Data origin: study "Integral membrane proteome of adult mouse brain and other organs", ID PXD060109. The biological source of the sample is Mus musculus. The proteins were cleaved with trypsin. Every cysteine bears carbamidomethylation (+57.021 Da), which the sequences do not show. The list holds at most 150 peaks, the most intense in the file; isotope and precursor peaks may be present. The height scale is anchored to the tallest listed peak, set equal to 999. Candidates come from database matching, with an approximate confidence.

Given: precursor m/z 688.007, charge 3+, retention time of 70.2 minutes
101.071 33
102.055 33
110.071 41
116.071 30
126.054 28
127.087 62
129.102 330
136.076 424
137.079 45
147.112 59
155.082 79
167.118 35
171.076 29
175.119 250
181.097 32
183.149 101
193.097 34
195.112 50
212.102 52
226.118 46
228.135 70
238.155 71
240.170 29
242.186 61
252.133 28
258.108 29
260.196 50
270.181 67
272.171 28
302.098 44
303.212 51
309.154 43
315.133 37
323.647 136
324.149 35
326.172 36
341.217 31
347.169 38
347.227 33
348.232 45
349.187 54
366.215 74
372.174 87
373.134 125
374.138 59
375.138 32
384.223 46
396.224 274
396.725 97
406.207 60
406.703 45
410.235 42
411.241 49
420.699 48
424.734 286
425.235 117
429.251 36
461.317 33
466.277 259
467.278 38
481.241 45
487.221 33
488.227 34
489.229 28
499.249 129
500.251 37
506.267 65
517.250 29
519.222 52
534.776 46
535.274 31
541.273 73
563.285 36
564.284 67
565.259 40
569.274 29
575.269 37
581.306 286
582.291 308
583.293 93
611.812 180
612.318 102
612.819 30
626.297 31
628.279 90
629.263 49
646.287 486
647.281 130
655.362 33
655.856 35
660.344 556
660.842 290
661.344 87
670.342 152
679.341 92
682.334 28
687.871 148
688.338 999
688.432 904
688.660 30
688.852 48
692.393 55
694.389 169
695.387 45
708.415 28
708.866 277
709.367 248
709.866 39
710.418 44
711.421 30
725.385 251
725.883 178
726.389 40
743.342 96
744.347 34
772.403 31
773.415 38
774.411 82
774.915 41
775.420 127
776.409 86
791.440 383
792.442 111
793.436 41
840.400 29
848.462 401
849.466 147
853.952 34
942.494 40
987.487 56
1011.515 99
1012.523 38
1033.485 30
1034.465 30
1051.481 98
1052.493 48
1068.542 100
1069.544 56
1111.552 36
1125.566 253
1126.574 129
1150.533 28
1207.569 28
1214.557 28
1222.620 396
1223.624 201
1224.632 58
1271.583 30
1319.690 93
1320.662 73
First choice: [+27.9949]-VKQDM[+15.9949]PPPGGYGPIDYKR (prob. 90%)
PTMs: formylation on the N-terminus and oxidation on M5
Molecular formula: C92H140N24O28S
Share of listed intensity explained: 64%
Bond coverage: 15 of 17
Protein: NADH dehydrogenase [ubiquinone] 1 alpha subcomplex subunit 13 (Ndufa13, Q9ERS2)
Protein positions: 6-23
Species: Mus musculus
Precursor neutral mass: 2060.999 Da
Stretches of unproven order: V1-Q3
Assignments:
m/z 175.119: y1
m/z 303.212: y2
m/z 466.277: y3
m/z 581.306: y4
m/z 694.389: y5
m/z 791.440: y6
m/z 396.224: y6++
m/z 848.462: y7
m/z 424.734: y7++
m/z 1011.515: y8
m/z 506.267: y8++
m/z 1068.542: y9
m/z 534.776: y9++
m/z 1125.566: y10
m/z 563.285: y10++
m/z 1222.620: y11
m/z 611.812: y11++
m/z 1319.690: y12
m/z 660.344: y12++
m/z 708.866: y13++
m/z 384.223: b3
m/z 499.249: b4
m/z 646.287: b5
m/z 323.647: b5++
m/z 743.342: b6
m/z 372.174: b6++
m/z 840.400: b7
m/z 420.699: b7++
m/z 1051.481: b10
m/z 1214.557: b11
m/z 1271.583: b12
m/z 564.284: y4-NH3
m/z 774.411: y6-NH3
m/z 238.155: b2-H2O
m/z 366.215: b3-H2O
m/z 481.241: b4-H2O
m/z 582.291: b5-CH4SO
m/z 628.279: b5-H2O
m/z 629.263: b5-NH3
m/z 315.133: b5-NH3++
m/z 679.341: b6-CH4SO
m/z 987.487: b10-CH4SO
m/z 1033.485: b10-H2O
m/z 1034.465: b10-NH3
m/z 1207.569: b12-CH4SO
m/z 682.334: prec-NH3+++
m/z 127.087: int. PG-CO
m/z 155.082: int. PG
m/z 167.118: int. PP-CO
m/z 195.112: int. PP
m/z 212.102: int. PGG
m/z 252.133: int. PPG
m/z 309.154: int. PPGG
m/z 326.172: int. PID
m/z 349.187: int. PPPG
m/z 406.207: int. PPPGG
m/z 519.222: int. KQDM[+15.9949]
m/z 569.274: int. PPPGGY
m/z 101.071: Q immonium
m/z 136.076: Y immonium
m/z 137.079: Y immonium M+1
m/z 324.149: b5++ M+1
m/z 396.725: y6++ M+1
m/z 425.235: y7++ M+1
m/z 467.278: y3 M+1
m/z 500.251: b4 M+1
m/z 535.274: y9++ M+1
m/z 583.293: b5-CH4SO M+1
m/z 612.318: y11++ M+1
m/z 612.819: y11++ M+2
m/z 660.842: y12++ M+1
m/z 661.344: y12++ M+2
m/z 695.387: y5 M+1
m/z 709.367: y13++ M+1
m/z 709.866: y13++ M+2
m/z 744.347: b6 M+1
m/z 792.442: y6 M+1
m/z 849.466: y7 M+1
m/z 1012.523: y8 M+1
m/z 1052.493: b10 M+1
m/z 1069.544: y9 M+1
m/z 1126.574: y10 M+1
m/z 1223.624: y11 M+1
m/z 1224.632: y11 M+2